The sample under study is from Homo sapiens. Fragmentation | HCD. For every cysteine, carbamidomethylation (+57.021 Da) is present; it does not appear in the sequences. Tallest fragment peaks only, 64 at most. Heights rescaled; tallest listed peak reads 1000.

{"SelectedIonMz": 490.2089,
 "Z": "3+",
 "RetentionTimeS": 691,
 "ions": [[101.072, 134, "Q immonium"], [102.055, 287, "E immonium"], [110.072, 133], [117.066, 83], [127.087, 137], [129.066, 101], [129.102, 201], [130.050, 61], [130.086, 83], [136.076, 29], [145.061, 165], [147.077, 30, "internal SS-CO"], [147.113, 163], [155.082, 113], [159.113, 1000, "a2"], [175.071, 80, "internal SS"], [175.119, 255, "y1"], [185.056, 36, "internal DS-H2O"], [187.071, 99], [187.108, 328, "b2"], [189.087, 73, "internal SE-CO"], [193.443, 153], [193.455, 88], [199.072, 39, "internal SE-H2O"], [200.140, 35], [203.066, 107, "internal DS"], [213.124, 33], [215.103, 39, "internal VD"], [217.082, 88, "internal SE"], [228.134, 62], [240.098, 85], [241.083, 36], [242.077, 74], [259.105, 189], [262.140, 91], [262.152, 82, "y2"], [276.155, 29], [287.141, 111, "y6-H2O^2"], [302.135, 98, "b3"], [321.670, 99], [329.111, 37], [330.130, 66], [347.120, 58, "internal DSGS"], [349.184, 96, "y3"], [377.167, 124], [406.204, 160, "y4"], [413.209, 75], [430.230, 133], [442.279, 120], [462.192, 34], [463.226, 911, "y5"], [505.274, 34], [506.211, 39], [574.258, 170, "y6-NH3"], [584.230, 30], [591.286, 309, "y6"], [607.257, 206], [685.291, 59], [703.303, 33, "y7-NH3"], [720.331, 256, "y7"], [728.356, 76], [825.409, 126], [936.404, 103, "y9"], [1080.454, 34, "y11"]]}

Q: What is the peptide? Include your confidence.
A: SVDSGSSEEQGGSSR (0.99)
Probably mixed in: SGNLTEDDK [z=2] - b2 145.061, y1 147.113, b3 259.105, y2 262.140, y3 377.167, y4 506.211, y5 607.257